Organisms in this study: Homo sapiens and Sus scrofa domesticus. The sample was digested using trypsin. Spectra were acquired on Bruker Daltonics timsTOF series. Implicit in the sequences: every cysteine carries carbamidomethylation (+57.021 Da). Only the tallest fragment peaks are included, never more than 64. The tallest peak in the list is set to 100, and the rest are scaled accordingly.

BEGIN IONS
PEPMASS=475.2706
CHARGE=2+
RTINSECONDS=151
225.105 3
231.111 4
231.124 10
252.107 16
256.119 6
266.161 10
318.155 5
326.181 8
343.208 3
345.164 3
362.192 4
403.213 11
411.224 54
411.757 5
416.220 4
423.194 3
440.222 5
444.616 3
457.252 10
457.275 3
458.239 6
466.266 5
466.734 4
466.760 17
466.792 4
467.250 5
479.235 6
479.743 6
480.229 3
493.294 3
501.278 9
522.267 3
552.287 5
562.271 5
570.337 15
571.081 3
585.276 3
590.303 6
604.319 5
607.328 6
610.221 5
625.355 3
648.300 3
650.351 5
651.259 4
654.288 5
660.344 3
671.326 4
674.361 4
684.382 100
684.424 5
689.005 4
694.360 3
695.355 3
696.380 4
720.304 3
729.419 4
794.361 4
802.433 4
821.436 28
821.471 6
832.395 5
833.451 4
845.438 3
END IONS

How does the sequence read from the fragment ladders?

At charge 2+, a precursor m/z of 475.2706 gives a neutral mass of 948.527 Da.

The y ladder begins at 19.018 (water plus a proton) and is read from the C-terminus:
y ion 343.208: +324.190 = an open gap
y ion 457.252: +114.044 = N
y ion 570.337: +113.085 = L/I
y ion 684.382: +114.045 = N
y ion 821.436: +137.054 = H
Interval from the last y ion to the full peptide (MH+): 128.10 = K

b series | from N-terminus | start H+ (1.007):
b2 266.161: +265.154 = a gap (could be H + K, in either order)
b4 493.294: +227.133 = a gap (could be A + R, or L/I + N, or Q + V, in either order)
b5 607.328: +114.034 = N
MH+ minus water minus the last b ion: 324.20 = an open gap

Partial sequence: KHNLN(324.190 Da). L stands for leucine or isoleucine, which have the same mass.

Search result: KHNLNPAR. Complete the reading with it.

324.190: PAR, 324.191 by calculation
The peptide's calculated mass is 948.525 Da.

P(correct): 99%
Peak labels: 252.107 int(HN), 266.161 b2, 326.181 y3-17, 343.208 y3, 362.192 b3-18, 411.224 y7(2+), 440.222 y4-17, 457.252 y4, 466.266 parent-18(2+), 466.760 parent-17(2+), 479.235 int(HNLN), 493.294 b4, 570.337 y5, 590.303 b5-17, 607.328 b5, 684.382 y6, 821.436 y7